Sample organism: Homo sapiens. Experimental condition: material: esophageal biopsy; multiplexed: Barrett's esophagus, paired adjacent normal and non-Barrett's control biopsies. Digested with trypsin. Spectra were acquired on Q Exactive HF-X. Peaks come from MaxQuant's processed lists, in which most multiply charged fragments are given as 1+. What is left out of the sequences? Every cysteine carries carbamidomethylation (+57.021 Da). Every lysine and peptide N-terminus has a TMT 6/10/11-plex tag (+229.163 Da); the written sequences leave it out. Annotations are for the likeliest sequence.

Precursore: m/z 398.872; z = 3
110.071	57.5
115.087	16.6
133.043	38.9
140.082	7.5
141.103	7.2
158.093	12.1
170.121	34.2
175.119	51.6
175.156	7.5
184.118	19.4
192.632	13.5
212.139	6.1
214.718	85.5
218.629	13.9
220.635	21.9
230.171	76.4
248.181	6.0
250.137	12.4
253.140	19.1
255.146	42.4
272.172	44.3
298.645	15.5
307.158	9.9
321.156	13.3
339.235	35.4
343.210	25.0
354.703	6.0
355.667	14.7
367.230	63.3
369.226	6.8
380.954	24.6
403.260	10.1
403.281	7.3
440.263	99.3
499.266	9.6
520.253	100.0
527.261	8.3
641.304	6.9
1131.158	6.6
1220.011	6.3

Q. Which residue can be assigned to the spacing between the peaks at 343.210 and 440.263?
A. Gap of 97.053 observed, consistent with residue mass 97.053 for proline (P).

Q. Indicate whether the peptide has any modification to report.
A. No modifications to list.

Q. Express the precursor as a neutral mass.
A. 1193.594 Da, the result of (m/z minus 1.00728) times 3.

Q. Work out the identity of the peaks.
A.
  175.119 y1+
  272.172 y2+
  343.210 y3+
  440.263 y4+
  220.635 y4++
  367.230 b1+
  184.118 b1++
  527.261 b2+
  641.304 b3+
  321.156 b3++
  158.093 y1-NH3+
  255.146 y2-NH3+
  339.235 a1+
  499.266 a2+
  110.071 imm H
  133.043 imm C(cam)
  230.171 tag ion

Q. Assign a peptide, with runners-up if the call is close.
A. HCNNPAPR (99%)

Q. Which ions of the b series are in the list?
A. b1, b2 and b3.

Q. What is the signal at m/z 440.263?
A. The ion observed at m/z 440.263 is y4+. It represents the last 4 residues (PAPR), charge 1+.

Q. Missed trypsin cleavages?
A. Missed cleavages: none.

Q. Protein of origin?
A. A disintegrin and metalloproteinase with thrombospondin motifs 5 (ADAMTS5, Q9UNA0), residues 593 to 600.